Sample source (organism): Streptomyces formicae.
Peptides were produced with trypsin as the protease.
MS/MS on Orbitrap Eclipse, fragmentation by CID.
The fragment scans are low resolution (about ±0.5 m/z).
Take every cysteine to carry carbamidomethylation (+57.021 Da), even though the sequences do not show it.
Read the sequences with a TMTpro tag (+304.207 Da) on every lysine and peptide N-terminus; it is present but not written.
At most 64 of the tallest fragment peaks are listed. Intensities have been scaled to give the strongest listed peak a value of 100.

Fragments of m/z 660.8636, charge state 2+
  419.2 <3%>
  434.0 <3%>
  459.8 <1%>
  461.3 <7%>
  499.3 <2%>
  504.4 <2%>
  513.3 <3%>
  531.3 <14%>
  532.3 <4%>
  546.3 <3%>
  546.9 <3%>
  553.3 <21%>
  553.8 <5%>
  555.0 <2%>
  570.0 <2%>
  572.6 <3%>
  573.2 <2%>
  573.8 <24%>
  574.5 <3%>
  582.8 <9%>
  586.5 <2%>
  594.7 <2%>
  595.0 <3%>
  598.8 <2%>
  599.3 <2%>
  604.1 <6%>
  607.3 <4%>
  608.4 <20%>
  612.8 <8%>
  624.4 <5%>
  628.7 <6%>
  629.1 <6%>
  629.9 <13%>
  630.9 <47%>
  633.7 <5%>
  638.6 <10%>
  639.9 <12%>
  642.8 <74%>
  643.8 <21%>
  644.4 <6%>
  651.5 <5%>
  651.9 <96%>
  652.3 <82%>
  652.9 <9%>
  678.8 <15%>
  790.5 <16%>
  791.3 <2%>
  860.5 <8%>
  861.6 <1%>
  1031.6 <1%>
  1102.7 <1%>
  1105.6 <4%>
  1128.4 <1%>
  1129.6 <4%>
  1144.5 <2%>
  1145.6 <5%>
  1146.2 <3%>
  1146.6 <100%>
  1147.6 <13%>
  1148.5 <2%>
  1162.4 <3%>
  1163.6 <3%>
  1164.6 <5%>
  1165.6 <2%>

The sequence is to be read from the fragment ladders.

With a charge of 2+, the precursor at m/z 660.8636 amounts to 1319.713 Da as a neutral molecule.

The b series goes from the N-terminus, and its starting value is a proton (1.007):
b1 461.3: +460.3 = R with the terminal +304.21
b2 532.3: +71.0 = A
b4 790.5: +258.2 = maybe E + E
b6 1031.6: +241.1 = a gap consistent with L/I + Q
b7 1146.6: +115.0 = D
Remaining mass between the last b ion and MH+ - H2O: 156.1 = R

Together the steps give RA[258.2 Da][241.1 Da]DR, with each open stretch written as its mass.

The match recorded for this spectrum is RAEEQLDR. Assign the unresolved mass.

Gap 258.2 -> EE (258.085)
Gap 241.1 -> QL (241.143)
The peptide's calculated mass is 1319.712 Da.

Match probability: 99%
Assignments: b_1 (461.3), a_2 (504.4), y_4-H2O (513.3), y_4 (531.3), b_2 (532.3), b_7^2 (573.8), b_3-NH3 (644.4), precursor-H2O^2 (651.9), b_4 (790.5), b_4 M+1 (791.3), y_7 (860.5), y_7 M+1 (861.6), b_6 (1031.6), b_7-NH3 (1129.6), b_7 (1146.6), b_7 M+1 (1147.6)